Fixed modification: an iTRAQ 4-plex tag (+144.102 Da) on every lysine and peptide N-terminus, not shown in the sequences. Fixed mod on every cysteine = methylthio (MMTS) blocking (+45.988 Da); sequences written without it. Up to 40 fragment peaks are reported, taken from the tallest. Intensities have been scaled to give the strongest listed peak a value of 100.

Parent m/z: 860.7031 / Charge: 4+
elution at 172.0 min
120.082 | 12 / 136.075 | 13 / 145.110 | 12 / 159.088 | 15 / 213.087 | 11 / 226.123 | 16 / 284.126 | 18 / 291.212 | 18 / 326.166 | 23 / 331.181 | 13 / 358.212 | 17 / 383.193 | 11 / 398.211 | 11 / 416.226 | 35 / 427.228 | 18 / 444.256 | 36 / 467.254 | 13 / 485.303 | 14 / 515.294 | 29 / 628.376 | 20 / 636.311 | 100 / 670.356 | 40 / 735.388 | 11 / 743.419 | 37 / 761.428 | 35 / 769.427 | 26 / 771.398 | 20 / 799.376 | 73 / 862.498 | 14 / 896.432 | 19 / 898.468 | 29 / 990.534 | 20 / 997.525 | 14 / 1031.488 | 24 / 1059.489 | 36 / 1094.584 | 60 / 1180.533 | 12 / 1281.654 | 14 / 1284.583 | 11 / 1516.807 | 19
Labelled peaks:
y_4	444.256
y_6	670.356
y_7	769.427
y_8	898.468
y_9	997.525
y_10	1094.584
b_5	636.311
b_6	799.376
b_7	896.432
b_8	1059.489
b_10	1284.583
y_4-NH3	427.228
Y immonium	136.075
tag ion	145.110
Sequence: VGGYDYPYPQLQASTVYLWPVEVPEPATR
Assignment confidence: high, 90%
Theoretical neutral mass: 3438.7258 Da | Explained intensity: 50% | Bond coverage: 11 of 28 | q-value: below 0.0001 | Taxon: Acidithiobacillus ferrooxidans | Neutral mass: 3438.783 Da | Residues whose order the peaks leave open: V1-D5, P9-Q10, L11-W19, P24-E25, P26-R29

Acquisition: Biological source: Acidithiobacillus ferrooxidans ATCC 53993. Experimental condition: strain: ATCC 53993; material: cells; itraq mix: control (114), adapted to 100 mM CdSO4 (115), 60 min shock in 75 mM CdSO4 (116). Proteolysis: trypsin. Instrument: TripleTOF 5600.